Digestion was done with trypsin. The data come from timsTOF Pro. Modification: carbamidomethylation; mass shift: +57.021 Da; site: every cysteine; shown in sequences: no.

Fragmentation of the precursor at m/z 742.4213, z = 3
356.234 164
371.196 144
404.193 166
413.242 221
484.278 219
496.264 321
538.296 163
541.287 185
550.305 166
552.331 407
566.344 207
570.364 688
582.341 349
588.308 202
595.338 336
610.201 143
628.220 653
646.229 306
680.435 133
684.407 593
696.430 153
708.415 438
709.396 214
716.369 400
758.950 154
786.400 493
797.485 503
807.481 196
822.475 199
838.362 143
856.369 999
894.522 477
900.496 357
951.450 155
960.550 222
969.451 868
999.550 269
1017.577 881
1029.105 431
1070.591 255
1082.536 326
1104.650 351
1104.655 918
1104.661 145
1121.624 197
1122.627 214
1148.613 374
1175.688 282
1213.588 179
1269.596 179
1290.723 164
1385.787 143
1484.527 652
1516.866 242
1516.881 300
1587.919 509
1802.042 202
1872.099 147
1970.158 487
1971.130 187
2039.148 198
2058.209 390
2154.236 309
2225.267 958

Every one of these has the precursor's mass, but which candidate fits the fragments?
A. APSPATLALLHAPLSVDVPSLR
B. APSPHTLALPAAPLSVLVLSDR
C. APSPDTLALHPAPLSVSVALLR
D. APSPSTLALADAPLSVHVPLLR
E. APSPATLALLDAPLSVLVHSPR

Pick E, APSPATLALLDAPLSVLVHSPR.

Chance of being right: 90%
Identified fragments:
ALLD internal	413.242
y4	496.264
y5	595.338
y6	708.415
b8	709.396
y14^2	758.950
y7	807.481
b9	822.475
y8	894.522
y20^2	1029.105
y10	1104.650
b12	1121.624
b12+i	1122.627
y11	1175.688
y12	1290.723
y13-18	1385.787
y14	1516.881
y15	1587.919
y17	1802.042
y19	1970.158
y20-18	2039.148
y21	2154.236
prec	2225.267